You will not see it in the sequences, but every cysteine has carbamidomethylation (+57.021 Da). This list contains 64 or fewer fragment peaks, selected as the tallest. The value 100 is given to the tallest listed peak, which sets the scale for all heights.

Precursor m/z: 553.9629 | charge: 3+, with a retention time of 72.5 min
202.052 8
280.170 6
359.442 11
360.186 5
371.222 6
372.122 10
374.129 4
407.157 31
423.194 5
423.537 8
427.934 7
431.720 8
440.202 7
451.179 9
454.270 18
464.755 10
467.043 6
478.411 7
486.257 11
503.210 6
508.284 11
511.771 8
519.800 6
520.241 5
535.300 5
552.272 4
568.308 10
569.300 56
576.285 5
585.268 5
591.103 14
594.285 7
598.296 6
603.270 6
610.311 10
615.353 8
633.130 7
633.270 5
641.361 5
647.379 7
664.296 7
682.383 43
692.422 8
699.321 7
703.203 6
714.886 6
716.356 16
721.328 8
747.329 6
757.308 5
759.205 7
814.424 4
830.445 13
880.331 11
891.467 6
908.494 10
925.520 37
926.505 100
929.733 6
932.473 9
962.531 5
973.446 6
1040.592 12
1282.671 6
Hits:
- TIYENLPFLN[+0.9840]GIHK: 0.90
PTMs: deamidation on N10; Chemical formula: C78H118N18O22; Calculated monoisotopic mass: 1658.8668 Da; Mass error: +0.0 ppm; Bond coverage: 5 of 13; Stretches of unproven order: T1-Y3, E4-L6, P7-F8, G11-K14
Annotation: 454.270 y4; 569.300 y5; 682.383 y6; 926.505 y8; 1282.671 y11; 552.272 y5-NH3; 360.186 b3-H2O; 603.270 b5-H2O; 716.356 b6-H2O; 423.194 internal-N[+0.9840]GIH

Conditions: Cleaved with trypsin. Measurements were performed with timsTOF Pro as the instrument.